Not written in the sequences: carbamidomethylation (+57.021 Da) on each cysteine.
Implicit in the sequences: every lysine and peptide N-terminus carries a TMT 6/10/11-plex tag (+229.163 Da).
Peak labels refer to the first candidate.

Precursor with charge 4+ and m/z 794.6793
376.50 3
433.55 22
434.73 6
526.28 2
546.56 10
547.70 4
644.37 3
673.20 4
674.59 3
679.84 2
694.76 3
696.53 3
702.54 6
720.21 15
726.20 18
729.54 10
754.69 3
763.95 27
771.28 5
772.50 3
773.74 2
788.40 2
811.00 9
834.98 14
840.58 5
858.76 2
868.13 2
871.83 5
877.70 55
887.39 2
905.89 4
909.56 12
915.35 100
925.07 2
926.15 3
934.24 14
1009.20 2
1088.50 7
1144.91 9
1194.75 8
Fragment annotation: y1 +K 376.50, y2 +G 433.55, y3 +L 546.56, y4 +Q 674.59, y11^2 694.76, b11^2 729.54, b12^2 +Y 811.00, b18^3 726.20, b19^3 +L 763.95, b20^2 +V 1194.75, b21^3 +N 834.98, b22^3 +Q 877.70, b23^3 +L 915.35, y15^2 or b23-H2O^3 909.56, y2 M+1 434.73, y3 M+1 547.70
Interpretation: IR(cit)YESGDHVAVYPANDSALVNQLGK (confidence 60%); or IRYESGDHVAVYPANDSALVNQLGK via the M+1 peak (confidence 5%); or something unlisted (confidence 35%)

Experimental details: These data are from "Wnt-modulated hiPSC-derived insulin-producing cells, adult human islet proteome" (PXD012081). Sample: Homo sapiens. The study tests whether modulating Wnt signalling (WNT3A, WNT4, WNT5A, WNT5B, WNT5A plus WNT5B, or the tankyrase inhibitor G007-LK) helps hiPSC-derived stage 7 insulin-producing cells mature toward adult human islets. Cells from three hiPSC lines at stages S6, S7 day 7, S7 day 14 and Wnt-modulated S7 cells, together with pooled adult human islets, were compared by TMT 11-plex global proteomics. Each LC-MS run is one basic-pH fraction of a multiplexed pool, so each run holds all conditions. Conditions of this sample: run type: fraction series; material: hiPSC-derived pancreatic endocrine cells and adult pancreatic islets (mixed in TMT pool); extract: basic pH reversed-phase peptide fraction. The digesting enzyme was trypsin. Peptides were fragmented with CID and the spectra were recorded on Orbitrap Fusion. Expect fragment mass errors of up to 0.5 m/z.